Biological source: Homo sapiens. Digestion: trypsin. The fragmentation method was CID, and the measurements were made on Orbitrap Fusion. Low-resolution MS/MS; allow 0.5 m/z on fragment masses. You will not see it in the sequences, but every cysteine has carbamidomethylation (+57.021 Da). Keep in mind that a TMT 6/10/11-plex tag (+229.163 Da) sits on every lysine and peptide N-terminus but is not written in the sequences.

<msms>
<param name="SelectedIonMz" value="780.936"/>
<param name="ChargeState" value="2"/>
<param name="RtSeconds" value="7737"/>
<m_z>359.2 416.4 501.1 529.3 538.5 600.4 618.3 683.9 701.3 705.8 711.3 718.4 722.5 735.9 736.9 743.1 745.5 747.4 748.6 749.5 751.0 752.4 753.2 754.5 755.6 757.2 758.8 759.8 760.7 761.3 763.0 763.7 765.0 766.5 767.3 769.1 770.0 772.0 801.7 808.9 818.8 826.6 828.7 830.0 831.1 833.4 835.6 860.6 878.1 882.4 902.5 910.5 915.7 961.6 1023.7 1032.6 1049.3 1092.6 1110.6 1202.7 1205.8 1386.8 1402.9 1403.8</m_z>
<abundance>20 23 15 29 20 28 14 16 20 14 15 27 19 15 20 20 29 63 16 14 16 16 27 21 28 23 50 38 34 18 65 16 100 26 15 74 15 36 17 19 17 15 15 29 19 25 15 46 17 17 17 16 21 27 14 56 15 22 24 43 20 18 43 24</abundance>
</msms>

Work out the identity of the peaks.
b1+ at 359.2, b2+ at 416.4, b3+ at 529.3, b4+ at 600.4, y5+ at 701.3, b5+ at 747.4, parent-H2O++ at 772.0, b6+ at 860.6, y7+ at 961.6, b7+ at 1023.7, y8+ at 1032.6, b8-H2O+ at 1092.6, b8+ at 1110.6, y10+ at 1202.7, b9-H2O+ at 1205.8, b10+ at 1386.8

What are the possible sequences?
EGIAFLYSLYR (confidence 99%)

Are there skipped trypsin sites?
Missed cleavages: none.

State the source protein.
DNA excision repair protein ERCC-6-like (ERCC6L, Q2NKX8), residues 102 to 112.

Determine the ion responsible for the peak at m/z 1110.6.
Ion b8+ is the peak at m/z 1110.6: the first 8 residues (EGIAFLYS), charge 1+.

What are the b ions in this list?
b1, b2, b3, b4, b5, b6, b7, b8 and b10.